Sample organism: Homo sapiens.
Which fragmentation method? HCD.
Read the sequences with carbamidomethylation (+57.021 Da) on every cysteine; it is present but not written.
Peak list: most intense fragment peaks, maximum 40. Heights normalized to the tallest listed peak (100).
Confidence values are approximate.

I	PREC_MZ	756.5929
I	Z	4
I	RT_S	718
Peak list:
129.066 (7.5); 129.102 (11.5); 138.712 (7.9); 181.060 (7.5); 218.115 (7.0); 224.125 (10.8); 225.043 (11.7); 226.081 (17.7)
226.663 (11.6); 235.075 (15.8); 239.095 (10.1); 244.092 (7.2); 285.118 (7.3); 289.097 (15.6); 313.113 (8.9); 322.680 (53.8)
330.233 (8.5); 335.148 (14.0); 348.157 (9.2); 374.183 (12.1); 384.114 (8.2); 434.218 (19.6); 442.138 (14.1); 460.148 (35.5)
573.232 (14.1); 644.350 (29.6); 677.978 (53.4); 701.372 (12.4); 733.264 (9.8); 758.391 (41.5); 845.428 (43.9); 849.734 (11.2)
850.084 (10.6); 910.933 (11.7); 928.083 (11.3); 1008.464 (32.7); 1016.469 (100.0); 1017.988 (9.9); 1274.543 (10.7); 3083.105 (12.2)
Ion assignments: 335.148 is y2; 434.218 is y3; 644.350 is y5; 322.680 is y5++; 701.372 is y6; 758.391 is y7; 845.428 is y8; 1016.469 is y19++; 677.978 is y19+++; 244.092 is b2; 226.081 is b2-H2O; 313.113 is b3-H2O; 460.148 is b4-H2O; 573.232 is b5-H2O; 733.264 is b6-H2O; 129.066 is internal-AG; 235.075 is internal-SM[+15.9949]; 289.097 is internal-CAG; 348.157 is internal-SM[+15.9949]L
Likeliest peptide: ENSM[+15.9949]LCAGIPDSKKNACNGDSGGPLVCR (90%)
Modified residues: oxidation on M4
Calculated mass: 3022.3365 Da
Error: +2.0 ppm
Intensity explained: 68%
Backbone bonds with an ion: 8 of 27
Protein: Kallikrein-7 (KLK7, P49862)
Residues: 185-212
Protein's organism: Homo sapiens
Order not shown by the fragments: E1-N2, S3-I9, P10-D20, P24-L25, C27-R28